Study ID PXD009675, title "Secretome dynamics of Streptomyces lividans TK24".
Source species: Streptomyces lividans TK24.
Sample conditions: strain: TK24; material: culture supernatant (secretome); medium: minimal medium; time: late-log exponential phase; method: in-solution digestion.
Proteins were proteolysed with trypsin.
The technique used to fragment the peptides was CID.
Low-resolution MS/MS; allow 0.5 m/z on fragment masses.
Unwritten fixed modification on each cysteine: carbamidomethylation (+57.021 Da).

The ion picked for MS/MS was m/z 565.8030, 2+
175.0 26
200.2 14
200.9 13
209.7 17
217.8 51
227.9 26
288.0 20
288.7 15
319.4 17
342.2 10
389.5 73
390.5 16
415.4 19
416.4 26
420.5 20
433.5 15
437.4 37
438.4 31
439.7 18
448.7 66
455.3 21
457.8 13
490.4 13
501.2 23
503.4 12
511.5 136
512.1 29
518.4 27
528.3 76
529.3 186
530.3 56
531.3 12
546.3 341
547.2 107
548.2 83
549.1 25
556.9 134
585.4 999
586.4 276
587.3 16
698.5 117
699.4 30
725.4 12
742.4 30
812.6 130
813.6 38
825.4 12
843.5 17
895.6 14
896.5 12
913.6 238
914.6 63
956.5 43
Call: GCTNLPVTLR
Probability correct: 99%
Other candidates: none close
PTMs: only the fixed ones
Chemical formula: C47H83N15O15S
Theoretical neutral mass: 1129.5914 Da
Error: +0.1 ppm
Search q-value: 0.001
Protein match: NlpC/P60 domain-containing protein (SLIV_14975, A0ABM5R148)
Position in protein: 320-329
Residues the ladder does not order: G1-C2, P6-V7
Interpreted peaks: [(585.4, "y5"), (546.3, "b5"), (586.4, "y5 iso1"), (913.6, "y8"), (529.3, "b5-NH3"), (556.9, "precursor-H2O^2+"), (812.6, "y7"), (698.5, "y6"), (547.2, "b5 iso1"), (528.3, "b5-H2O"), (389.5, "y3"), (914.6, "y8 iso1"), (530.3, "b5-NH3 iso1"), (956.5, "b9"), (813.6, "y7 iso1"), (742.4, "b7"), (699.4, "y6 iso1"), (518.4, "a5"), (843.5, "b8"), (390.5, "y3 iso1")]